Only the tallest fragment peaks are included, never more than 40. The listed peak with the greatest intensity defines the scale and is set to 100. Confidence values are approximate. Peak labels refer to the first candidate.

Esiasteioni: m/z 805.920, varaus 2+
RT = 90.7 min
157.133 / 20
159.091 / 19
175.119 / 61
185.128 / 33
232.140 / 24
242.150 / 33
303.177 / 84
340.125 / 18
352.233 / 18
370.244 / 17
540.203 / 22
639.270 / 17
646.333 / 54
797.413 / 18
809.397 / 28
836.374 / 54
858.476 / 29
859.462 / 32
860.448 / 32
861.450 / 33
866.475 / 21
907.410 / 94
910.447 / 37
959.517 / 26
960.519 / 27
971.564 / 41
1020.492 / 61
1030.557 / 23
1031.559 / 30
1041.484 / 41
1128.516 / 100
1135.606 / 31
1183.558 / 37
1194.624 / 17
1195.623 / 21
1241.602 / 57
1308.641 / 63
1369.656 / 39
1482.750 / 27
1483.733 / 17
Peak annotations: y_1 at 175.119 | y_2 at 232.140 | b_3-H2O at 352.233 | b_3 at 370.244 | y_6 at 646.333 | p-NH3²⁺ at 797.413 | y_7 at 809.397 | y_8 at 910.447 | y_9 at 1041.484 | y_10 at 1128.516 | y_11 at 1241.602 | y_12 at 1369.656 | y_13 at 1482.750
Match: KLQLSMTYPMSVGR, 99%
Mods: none; Formula: C70H119N19O20S2; Calculated monoisotopic mass: 1609.8320 Da; Explained intensity: 36%; From protein: Alkyl hydroperoxide reductase C (SPO3383, Q5LN29); Species: Ruegeria pomeroyi; Neutral mass: 1609.825 Da; Order taken from the database: P9-V12
Further peaks fit a co-eluting peptide: GGAGDAYIAGGVEMMGR/2 at m/z 806.37, with y_8 at 836.374 | y_9 at 907.410 | y_10 at 1020.492 | y_11 at 1183.558

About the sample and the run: Species in the dataset: Alteromonas macleodii and Ruegeria pomeroyi DSS-3. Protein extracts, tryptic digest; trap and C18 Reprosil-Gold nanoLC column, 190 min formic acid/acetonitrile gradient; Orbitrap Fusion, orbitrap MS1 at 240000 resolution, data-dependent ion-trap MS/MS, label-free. Recorded for this sample: strain: DSS-3; material: cells; medium: acetate. Enzyme used for proteolysis: trypsin. Instrument for these spectra: Orbitrap Fusion.